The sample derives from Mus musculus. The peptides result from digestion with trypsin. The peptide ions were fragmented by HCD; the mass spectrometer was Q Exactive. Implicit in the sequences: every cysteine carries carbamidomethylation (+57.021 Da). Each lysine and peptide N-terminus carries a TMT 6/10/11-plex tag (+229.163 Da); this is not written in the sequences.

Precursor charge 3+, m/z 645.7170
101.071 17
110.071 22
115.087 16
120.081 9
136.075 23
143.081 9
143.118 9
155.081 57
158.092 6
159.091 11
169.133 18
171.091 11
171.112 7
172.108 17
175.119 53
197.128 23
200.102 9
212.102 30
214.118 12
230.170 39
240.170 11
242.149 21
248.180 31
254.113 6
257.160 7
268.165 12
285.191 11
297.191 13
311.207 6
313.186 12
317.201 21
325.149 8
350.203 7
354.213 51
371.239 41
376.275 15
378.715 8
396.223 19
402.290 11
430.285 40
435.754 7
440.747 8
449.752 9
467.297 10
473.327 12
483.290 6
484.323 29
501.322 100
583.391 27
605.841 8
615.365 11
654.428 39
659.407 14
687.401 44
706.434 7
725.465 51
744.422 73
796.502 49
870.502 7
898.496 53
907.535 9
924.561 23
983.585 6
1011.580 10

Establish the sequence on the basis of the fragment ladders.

The neutral mass is 1934.129 Da for the 3+ precursor at m/z 645.7170.

The y ladder begins at 19.018 (water plus a proton) and is read from the C-terminus:
y1 175.119: +156.101 = R
y3 371.239: +196.120 = perhaps P + V (order unknown)
y4 484.323: +113.084 = L/I
y5 583.391: +99.068 = V
y6 654.428: +71.037 = A
y7 725.465: +71.037 = A
y8 796.502: +71.037 = A
y9 924.561: +128.059 = Q
What remains between the final y ion and the whole peptide (MH+)? 1010.58 = a gap, left open

b series from the N-terminal end, starting value H+ (1.007):
b1 317.201: +316.194 = S with the terminal +229.16
b2 430.285: +113.084 = L/I
b3 501.322: +71.037 = A
b4 687.401: +186.079 = W
b5 744.422: +57.021 = G
b7 898.496: +154.074 = perhaps G + P (order unknown)
b8 1011.580: +113.084 = L/I

These singly charged ions give only part of the sequence: SLAWG{154.074}LQAAAVL{196.120}R. I and L are not distinguished.

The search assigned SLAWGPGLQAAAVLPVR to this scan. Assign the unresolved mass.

PG weighs 154.074, for the gap of 154.074.
PV weighs 196.121, for the gap of 196.120.
Peptide mass: 1934.130 Da (calculated).

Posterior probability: 99%
Assignments: 501.32 b3+, 744.42 b5+, 155.08 int GP, 175.12 y1+, 898.50 b7+, 354.21 y3-NH3+, 725.47 y7+, 796.50 y8+, 687.40 b4+, 371.24 y3+, 430.29 b2+, 654.43 y6+, 230.17 tag ion, 212.10 int GPG, 484.32 y4+, 583.39 y5+, 924.56 y9+, 197.13 int PV, 242.15 int LQ, 317.20 b1+, 396.22 int PGLQ, 169.13 int PV-CO, 101.07 immonium Q, 172.11 int QA-CO, 115.09 int AA-CO, 659.41 a4+, 268.17 int PGL, 473.33 a3+, 313.19 int LQA, 214.12 int AAA, 159.09 immonium W, 402.29 a2+, 1011.58 b8+, 467.30 y4-NH3+, 200.10 int QA, 143.08 int AA, 143.12 int GL-CO, 907.54 y9-NH3+, 257.16 y2-NH3+, 171.11 int GL, 870.50 a7+, 158.09 y1-NH3+, 983.59 a8+